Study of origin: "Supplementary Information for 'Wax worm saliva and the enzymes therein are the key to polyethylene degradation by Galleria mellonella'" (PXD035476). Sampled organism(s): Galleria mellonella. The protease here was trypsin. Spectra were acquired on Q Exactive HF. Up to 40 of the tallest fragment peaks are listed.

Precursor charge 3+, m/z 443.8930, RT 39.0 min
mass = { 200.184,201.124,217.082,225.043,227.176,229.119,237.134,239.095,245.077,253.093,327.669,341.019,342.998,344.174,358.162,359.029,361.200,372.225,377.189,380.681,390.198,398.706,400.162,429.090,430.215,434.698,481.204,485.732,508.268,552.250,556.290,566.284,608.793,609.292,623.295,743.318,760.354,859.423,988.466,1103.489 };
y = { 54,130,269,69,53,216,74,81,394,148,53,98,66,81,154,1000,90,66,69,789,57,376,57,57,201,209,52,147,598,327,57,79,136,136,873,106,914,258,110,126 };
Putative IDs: {"IIDEVHDFWR": "99%"}
Formula: C62H88N16O17
Monoisotopic mass: 1328.6513 Da
Precursor error: +4.4 ppm
Share of listed intensity explained: 72%
Bond coverage: 8 of 9
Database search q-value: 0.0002
Matched peaks: 760.354 -> y5, 623.295 -> y4, 380.681 -> y5(2+), 508.268 -> y3, 245.077 -> internal DE, 552.250 -> y8(2+), 217.082 -> internal DE-CO, 859.423 -> y6, 229.119 -> internal ID, 430.215 -> y6(2+), 358.162 -> internal IDE, 253.093 -> internal HD, 485.732 -> y7-H2O(2+), 609.292 -> y9(2+) isotope, 608.793 -> y9(2+), 201.124 -> internal ID-CO, 1103.489 -> y8, 988.466 -> y7, 361.200 -> y2, 344.174 -> y2-NH3, 237.134 -> internal VH, 400.162 -> internal HDF, 227.176 -> b2, 481.204 -> internal DEVH